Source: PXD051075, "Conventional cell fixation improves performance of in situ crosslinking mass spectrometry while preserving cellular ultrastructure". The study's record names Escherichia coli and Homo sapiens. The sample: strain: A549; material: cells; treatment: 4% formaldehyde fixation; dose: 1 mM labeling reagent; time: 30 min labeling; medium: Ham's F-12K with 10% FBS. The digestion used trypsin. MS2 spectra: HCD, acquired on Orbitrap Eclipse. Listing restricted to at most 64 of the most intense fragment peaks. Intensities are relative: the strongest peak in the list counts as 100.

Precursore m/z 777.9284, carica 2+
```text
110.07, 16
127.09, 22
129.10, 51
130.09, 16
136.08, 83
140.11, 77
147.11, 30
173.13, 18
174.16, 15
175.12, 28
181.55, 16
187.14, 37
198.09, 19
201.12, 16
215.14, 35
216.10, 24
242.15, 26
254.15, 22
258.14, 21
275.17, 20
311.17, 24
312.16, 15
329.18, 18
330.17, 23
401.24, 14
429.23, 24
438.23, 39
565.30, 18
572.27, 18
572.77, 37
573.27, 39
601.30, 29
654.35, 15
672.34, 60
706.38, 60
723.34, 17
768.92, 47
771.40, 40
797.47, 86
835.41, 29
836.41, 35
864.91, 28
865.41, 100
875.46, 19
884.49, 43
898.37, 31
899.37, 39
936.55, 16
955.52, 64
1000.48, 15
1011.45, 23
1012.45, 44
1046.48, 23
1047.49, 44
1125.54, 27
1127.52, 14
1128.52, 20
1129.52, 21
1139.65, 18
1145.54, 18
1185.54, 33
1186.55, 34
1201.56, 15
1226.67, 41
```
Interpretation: QSISK[Propionyl]ALVAYYQK [0.90]
Modified residues: propionylation on K5; Elemental formula: C72H115N17O21; Error: -2.0 ppm; Intensity explained: 36%; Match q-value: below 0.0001; Species: Homo sapiens; Observed mass: 1553.842 Da; Order not shown by the fragments: Q1-S2
Peak identities: 136.08 -> Imm-Y; 955.52 -> y8; 672.34 -> y5; 129.10 -> y1-H2O; 768.92 -> precursor-H2O^2; 884.49 -> y7; 1226.67 -> y10; 771.40 -> y6; 438.23 -> y3; 147.11 -> y1; 601.30 -> y4; 216.10 -> b2; 311.17 -> b3-H2O; 258.14 -> y2-NH3; 275.17 -> y2; 198.09 -> b2-H2O; 329.18 -> b3; 1139.65 -> y9; 130.09 -> y1-NH3; 936.55 -> b9-H2O; 654.35 -> b6-NH3; 312.16 -> b3-NH3